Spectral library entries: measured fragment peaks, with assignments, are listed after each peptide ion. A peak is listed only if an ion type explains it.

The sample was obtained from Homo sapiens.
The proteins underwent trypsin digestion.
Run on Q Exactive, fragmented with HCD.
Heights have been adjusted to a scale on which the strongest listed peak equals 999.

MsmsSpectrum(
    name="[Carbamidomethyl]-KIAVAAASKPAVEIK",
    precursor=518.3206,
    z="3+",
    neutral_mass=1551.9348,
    peaks=[(102.055,51,"immonium E"),(129.102,999,"y1-18"),(130.086,166,"y1-17"),(141.102,506,"b2-18(2+)"),(147.113,266,"y1"),(186.124,361,"b1"),(242.150,95,"internal AVA"),(242.185,32,"y2-18"),(260.197,202,"y2"),(268.166,72,"internal PAV"),(271.213,54,"a2"),(282.182,30,"b2-17"),(284.198,42,"internal IAV"),(313.188,71,"internal SKP"),(328.704,38,"y6(2+)"),(371.231,33,"y3-18"),(384.224,50,"internal ASKP"),(397.209,152,"internal PAVE"),(510.294,48,"internal PAVEI"),(540.351,32,"b5"),(542.821,30,"y11(2+)"),(611.391,32,"b6"),(627.876,81,"y13(2+)"),(656.400,303,"y6"),(682.429,35,"b7"),(784.499,28,"y7"),(871.526,68,"y8"),(942.568,46,"y9"),(1013.599,29,"y10"),(1084.641,33,"y11")]
)
Probability correct: 0.85
Competing matches: K[Carbamidomethyl]IAVAAASKPAVEIK, probability 0.05